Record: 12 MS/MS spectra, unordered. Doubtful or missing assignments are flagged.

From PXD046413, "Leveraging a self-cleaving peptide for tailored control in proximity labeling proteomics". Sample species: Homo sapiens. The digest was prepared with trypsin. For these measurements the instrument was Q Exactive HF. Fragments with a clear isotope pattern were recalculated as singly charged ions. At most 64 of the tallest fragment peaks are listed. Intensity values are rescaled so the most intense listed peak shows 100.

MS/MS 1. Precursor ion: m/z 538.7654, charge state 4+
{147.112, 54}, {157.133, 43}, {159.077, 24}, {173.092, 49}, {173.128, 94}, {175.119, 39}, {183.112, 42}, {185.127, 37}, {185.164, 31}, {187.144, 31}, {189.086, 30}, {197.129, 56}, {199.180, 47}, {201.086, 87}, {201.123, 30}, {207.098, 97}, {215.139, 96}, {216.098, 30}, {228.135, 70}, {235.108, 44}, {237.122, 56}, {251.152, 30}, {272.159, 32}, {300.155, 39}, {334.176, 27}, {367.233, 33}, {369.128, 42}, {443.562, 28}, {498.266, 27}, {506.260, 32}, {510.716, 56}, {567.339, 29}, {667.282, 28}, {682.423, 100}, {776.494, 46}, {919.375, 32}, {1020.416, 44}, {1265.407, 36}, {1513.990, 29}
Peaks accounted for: 147.112 -> y1 +K, 369.128 -> y2 +C[+119.0041], 919.375 -> y7, 1020.416 -> y8 +T, 510.716 -> y8(2+), 185.127 -> b2 +LA, 506.260 -> b5 +TYG, 157.133 -> a2
ID: LATYGITVAELTGDHQLC[+119.0041]K
Match confidence: tentative, 40%
Other candidates: something else [tentative, 60%]

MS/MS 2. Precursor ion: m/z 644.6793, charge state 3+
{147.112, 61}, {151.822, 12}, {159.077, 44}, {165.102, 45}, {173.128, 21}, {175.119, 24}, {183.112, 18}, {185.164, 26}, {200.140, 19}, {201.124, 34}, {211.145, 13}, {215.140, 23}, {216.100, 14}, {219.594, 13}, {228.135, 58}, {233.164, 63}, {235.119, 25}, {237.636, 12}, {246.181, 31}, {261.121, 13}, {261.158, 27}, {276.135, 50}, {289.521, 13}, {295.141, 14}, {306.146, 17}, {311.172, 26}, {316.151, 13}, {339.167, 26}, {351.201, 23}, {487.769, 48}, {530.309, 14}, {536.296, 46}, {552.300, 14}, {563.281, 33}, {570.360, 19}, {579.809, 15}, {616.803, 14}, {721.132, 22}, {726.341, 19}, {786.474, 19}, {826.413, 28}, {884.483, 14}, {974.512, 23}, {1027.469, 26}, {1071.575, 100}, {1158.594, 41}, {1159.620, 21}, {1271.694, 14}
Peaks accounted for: 147.112 -> y1 +K, 246.181 -> y2 +V, 974.512 -> y8, 487.769 -> y8(2+), 1071.575 -> y9 +P, 536.296 -> y9(2+), 1158.594 -> y10 +S, 579.809 -> y10(2+), 1271.694 -> y11 +I, 159.077 -> b2 +SA, 306.146 -> b3 +F, 228.135 -> int(GAV), 316.151 -> int(DSL)
ID: SAFQGAVISPHYDSLLVK
Match confidence: good, 90%

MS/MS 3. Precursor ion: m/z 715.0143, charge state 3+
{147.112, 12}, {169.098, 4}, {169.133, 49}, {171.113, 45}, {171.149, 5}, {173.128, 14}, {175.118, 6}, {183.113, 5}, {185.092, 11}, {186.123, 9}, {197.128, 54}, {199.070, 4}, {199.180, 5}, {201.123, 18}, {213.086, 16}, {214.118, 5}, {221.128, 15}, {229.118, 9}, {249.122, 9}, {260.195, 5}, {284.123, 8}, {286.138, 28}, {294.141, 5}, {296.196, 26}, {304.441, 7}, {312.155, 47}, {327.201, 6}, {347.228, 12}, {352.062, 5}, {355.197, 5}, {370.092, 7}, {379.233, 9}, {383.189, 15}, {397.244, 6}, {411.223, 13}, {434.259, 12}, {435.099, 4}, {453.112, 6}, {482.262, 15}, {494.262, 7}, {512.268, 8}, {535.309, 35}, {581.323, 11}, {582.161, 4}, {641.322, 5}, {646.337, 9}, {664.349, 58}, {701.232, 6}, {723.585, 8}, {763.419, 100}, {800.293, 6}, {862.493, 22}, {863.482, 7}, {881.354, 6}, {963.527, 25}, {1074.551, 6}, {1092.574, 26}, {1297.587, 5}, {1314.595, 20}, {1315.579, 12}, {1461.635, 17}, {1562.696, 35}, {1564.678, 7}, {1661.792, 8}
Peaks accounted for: 147.112 -> y1 +K, 260.195 -> y2 +L, 347.228 -> y3 +S, 434.259 -> y4 +S, 535.309 -> y5 +T, 664.349 -> y6 +E, 763.419 -> y7 +V, 862.493 -> y8 +V, 963.527 -> y9 +T, 1092.574 -> y10 +E, 1314.595 -> y11 +C[+119.0041], 1461.635 -> y12 +F, 1562.696 -> y13 +T, 1661.792 -> y14 +V, 171.113 -> b2 +VA, 286.138 -> b3 +D, 383.189 -> b4 +P, 482.262 -> b5 +V, 581.323 -> b6 +V, 646.337 -> y6-18, 1074.551 -> y10-18, 1297.587 -> y11-17, 355.197 -> a4, 169.133 -> int(PV-28), 173.128 -> int(VT-28), 183.113 -> int(VT-18), 185.092 -> int(DP-28), 197.128 -> int(PV), 201.123 -> int(VT), 213.086 -> int(DP), 221.128 -> int(TF-28), 229.118 -> int(VE), 249.122 -> int(TF), 284.123 -> int(ADP), 296.196 -> int(PVV), 312.155 -> int(DPV), 352.062 -> int(C[+119.0041]E), 397.244 -> int(PVVT), 411.223 -> int(DPVV), 435.099 -> int(C[+119.0041]ET-18), 453.112 -> int(C[+119.0041]ET)
ID: VADPVVTFC[+119.0041]ETVVETSSLK
Match confidence: tentative, 40%
Other candidates: something else [tentative, 60%]

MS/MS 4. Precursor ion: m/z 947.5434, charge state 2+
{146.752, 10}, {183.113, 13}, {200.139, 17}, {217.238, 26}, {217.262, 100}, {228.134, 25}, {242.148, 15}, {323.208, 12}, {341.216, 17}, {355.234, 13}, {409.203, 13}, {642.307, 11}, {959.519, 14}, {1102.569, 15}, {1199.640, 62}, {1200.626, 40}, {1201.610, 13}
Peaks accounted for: 409.203 -> y3 +FDK, 1102.569 -> y10, 1199.640 -> y11 +P, 228.134 -> b2 +QV, 341.216 -> b3 +I, 323.208 -> b3-18, 200.139 -> a2, 242.148 -> int(LGA), 355.234 -> int(ILQ)
ID: QVILQLPPQQLGAVFDK
Match confidence: good, 90%

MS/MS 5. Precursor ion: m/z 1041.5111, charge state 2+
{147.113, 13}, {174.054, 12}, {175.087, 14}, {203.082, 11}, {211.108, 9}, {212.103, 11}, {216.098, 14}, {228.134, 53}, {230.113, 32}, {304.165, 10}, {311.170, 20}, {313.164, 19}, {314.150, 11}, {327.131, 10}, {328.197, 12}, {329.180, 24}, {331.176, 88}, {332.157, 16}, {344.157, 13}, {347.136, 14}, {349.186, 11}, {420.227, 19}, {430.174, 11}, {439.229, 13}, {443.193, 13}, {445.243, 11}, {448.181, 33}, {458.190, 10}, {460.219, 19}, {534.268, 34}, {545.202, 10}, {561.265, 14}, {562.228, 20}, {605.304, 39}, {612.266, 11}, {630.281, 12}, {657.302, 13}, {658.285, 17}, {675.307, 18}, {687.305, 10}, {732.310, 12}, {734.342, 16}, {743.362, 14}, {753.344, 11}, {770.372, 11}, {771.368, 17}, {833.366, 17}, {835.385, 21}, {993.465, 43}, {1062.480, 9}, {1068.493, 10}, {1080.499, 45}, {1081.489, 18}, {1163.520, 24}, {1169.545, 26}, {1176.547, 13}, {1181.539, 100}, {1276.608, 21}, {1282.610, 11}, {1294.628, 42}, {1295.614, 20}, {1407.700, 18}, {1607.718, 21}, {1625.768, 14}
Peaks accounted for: 1294.628 -> y11, 1407.700 -> y12 +I, 1625.768 -> y14 +M[+15.9949]A, 675.307 -> b6, 1276.608 -> y11-18, 439.229 -> b4-18, 657.302 -> b6-18, 658.285 -> b6-17, 770.372 -> b7-18, 771.368 -> b7-17
ID: QQTVM[+15.9949]AIATKIALQMNC[+45.9877]K[+27.9949]
Match confidence: speculative, 30%
Other candidates: something else [fair, 70%]

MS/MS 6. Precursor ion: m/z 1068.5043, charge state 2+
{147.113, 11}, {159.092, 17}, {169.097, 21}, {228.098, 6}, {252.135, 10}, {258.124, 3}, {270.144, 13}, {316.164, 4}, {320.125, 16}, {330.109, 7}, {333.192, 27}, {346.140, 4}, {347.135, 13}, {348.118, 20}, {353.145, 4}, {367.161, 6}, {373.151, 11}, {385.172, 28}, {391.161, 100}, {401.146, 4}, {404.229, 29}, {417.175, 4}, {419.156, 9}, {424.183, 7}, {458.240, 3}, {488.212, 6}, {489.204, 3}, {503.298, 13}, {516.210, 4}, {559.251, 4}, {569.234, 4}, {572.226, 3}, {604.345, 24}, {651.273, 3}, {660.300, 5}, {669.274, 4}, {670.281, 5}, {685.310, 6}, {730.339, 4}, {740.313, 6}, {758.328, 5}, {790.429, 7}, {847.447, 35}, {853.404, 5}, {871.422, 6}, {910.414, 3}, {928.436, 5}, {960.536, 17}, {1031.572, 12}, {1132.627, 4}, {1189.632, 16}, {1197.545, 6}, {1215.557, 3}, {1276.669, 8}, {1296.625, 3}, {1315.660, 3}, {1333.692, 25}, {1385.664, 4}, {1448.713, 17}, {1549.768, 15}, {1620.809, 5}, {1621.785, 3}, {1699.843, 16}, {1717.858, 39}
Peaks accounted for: 147.113 -> y1 +K, 333.192 -> y2 +W, 404.229 -> y3 +A, 503.298 -> y4 +V, 604.345 -> y5 +T, 790.429 -> y6 +W, 847.447 -> y7 +G, 960.536 -> y8 +L, 1031.572 -> y9 +A, 1189.632 -> y11 +GT, 1276.669 -> y12 +S, 1333.692 -> y13 +G, 1448.713 -> y14 +D, 1549.768 -> y15 +T, 1620.809 -> y16 +A, 1717.858 -> y17 +P, 348.118 -> b3 +YDS(-h2o), 419.156 -> b4 +A, 516.210 -> b5 +P, 316.164 -> y2-17, 1699.843 -> y17-18, 330.109 -> b3-18, 401.146 -> b4-18, 569.234 -> b6-18, 670.281 -> b7-18, 320.125 -> a3, 391.161 -> a4, 488.212 -> a5, 169.097 -> int(AP), 252.135 -> int(PAT-18), 258.124 -> int(AW), 270.144 -> int(PAT), 353.145 -> int(DS(-h2o)AP), 385.172 -> int(PATD), 458.240 -> int(LGWT), 159.092 -> imm(W)
ID: YDS(-h2o)APATDGSGTALGWTVAWK
Match confidence: tentative, 45%
Other candidates: YD(-h2o)SAPATDGSGTALGWTVAWK [tentative, 40%]
The peaks do not settle the modification site.

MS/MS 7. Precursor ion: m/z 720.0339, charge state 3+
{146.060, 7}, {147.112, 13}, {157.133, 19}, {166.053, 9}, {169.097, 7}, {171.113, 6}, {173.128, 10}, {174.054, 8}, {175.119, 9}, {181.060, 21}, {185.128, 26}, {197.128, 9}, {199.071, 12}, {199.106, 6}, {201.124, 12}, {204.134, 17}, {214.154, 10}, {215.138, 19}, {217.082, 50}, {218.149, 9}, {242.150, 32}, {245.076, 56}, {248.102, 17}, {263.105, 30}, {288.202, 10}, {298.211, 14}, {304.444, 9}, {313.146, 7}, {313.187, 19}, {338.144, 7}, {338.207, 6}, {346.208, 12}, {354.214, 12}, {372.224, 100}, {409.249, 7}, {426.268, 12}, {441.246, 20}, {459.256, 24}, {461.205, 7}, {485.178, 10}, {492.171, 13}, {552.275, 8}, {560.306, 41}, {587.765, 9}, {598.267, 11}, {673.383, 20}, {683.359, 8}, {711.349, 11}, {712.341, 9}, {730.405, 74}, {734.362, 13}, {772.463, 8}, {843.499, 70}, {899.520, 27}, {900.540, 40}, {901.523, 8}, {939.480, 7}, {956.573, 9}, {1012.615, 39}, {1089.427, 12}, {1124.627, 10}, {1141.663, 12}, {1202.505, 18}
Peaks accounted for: 147.112 -> y1 +K, 204.134 -> y2 +G, 372.224 -> y4 +PA, 459.256 -> y5 +S, 560.306 -> y6 +T, 673.383 -> y7 +I, 730.405 -> y8 +G, 843.499 -> y9 +L, 956.573 -> y10 +I, 245.076 -> b2 +DE, 492.171 -> b4 +GW(kyn), 1089.427 -> b9, 1202.505 -> b10 +L, 354.214 -> y4-18, 441.246 -> y5-18, 217.082 -> a2, 157.133 -> int(LA-28), 169.097 -> int(PA), 171.113 -> int(LG), 185.128 -> int(LA), 197.128 -> int(IT-18), 215.138 -> int(IT), 248.102 -> int(GW(kyn)), 338.144 -> int(AEH), 485.178 -> int(AEHM(ox))
ID: DEGW(kyn)LAEHM(ox)LILGITSPAGK
Match confidence: good, 85%
Other candidates: something else [speculative, 15%]

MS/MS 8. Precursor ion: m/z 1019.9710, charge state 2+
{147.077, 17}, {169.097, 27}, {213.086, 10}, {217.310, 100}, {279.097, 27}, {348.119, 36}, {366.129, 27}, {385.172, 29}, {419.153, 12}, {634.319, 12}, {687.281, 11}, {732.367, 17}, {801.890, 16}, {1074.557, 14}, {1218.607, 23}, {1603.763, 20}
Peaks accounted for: 634.319 -> y5, 1603.763 -> y13, 348.119 -> b3 +AM(ox)E
ID: AM(ox)ESTESRHYPVFENPK via the M+1 peak
Match confidence: tentative, 40%
Other candidates: something else [tentative, 60%]

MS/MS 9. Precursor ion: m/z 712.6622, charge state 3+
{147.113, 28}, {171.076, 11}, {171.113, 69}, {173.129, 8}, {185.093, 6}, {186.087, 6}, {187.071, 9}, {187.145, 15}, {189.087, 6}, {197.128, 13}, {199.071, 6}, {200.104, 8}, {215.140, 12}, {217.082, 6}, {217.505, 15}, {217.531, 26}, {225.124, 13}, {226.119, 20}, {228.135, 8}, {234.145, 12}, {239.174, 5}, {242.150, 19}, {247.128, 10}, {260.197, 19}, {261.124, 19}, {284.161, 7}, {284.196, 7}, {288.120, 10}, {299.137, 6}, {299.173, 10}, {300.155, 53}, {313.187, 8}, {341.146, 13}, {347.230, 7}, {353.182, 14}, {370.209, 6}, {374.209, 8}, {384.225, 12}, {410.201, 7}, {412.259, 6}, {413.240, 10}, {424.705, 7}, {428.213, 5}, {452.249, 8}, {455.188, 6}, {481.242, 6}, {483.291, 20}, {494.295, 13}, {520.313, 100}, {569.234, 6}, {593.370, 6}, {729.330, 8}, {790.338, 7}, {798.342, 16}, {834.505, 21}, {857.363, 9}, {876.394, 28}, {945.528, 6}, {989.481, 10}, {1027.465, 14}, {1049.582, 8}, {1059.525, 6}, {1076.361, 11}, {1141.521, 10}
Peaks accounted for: 147.113 -> y1 +K, 260.197 -> y2 +I, 520.313 -> y4 +PY, 1027.465 -> y8, 798.342 -> y13(2+), 171.113 -> b2 +GL, 300.155 -> b3 +E, 413.240 -> b4 +L, 341.146 -> int(PQD), 374.209 -> int(PYI), 455.188 -> int(PQDN), 569.234 -> int(PQDNN)
ID: GLELQPQDNNGLC[+119.0041]DPYIK
Match confidence: tentative, 40%
Other candidates: something else [tentative, 60%]

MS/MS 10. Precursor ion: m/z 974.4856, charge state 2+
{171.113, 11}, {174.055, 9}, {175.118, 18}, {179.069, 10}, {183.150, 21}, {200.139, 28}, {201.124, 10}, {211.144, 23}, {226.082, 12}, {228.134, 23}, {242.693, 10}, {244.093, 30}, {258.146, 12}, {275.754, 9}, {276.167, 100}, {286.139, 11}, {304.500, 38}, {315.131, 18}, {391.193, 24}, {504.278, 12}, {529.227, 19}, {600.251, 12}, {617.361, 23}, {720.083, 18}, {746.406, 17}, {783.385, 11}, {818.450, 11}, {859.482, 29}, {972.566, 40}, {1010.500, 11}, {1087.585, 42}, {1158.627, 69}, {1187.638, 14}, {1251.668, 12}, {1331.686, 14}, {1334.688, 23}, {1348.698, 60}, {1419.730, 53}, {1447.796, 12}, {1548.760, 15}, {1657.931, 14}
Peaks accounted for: 175.118 -> y1 +R, 276.167 -> y2 +T, 391.193 -> y3 +D, 504.278 -> y4 +I, 617.361 -> y5 +L, 746.406 -> y6 +E, 859.482 -> y7 +L, 972.566 -> y8 +L, 1087.585 -> y9 +D, 1158.627 -> y10 +A, 1348.698 -> y11 +W(kyn), 1419.730 -> y12 +A, 1548.760 -> y13 +E, 286.139 -> b3 +DGL, 529.227 -> b5 +NE, 600.251 -> b6 +A, 1331.686 -> y11-17, 258.146 -> a3, 171.113 -> int(GL), 200.139 -> int(LN-28), 226.082 -> int(NE-18), 228.134 -> int(LN), 244.093 -> int(NE)
ID: DGLNEAW(kyn)ADLLELIDTR
Match confidence: good, 90%

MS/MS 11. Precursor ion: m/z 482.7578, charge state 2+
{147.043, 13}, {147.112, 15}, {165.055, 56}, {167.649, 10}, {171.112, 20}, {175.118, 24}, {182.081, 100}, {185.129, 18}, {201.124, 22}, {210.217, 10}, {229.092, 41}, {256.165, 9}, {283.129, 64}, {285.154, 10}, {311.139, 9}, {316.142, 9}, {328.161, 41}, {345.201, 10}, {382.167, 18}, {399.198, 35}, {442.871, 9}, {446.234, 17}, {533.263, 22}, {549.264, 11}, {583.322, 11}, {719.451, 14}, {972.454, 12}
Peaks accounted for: 182.081 -> y1 +Y, 283.129 -> y2 +T, 229.092 -> b2 +NN, 328.161 -> b3 +V, 399.198 -> b4 +A, 583.322 -> b6 +IA, 382.167 -> b4-17, 171.112 -> int(VA), 185.129 -> int(AI), 201.124 -> int(VT), 256.165 -> int(AIA), 285.154 -> int(NVA)
ID: NNVAIAVTY
Match confidence: firm, 99%

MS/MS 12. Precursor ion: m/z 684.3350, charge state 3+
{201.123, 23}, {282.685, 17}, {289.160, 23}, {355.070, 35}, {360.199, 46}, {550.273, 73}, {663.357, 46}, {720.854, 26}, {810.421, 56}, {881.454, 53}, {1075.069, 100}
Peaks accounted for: 289.160 -> y3 +GGR, 360.199 -> y4 +A, 550.273 -> y5 +W(kyn), 663.357 -> y6 +L, 810.421 -> y7 +F, 881.454 -> y8 +A, 201.123 -> b2 +LS
ID: LSASSLTM(ox)ESFAFLW(kyn)AGGR
Match confidence: tentative, 40%
Other candidates: something else [tentative, 60%]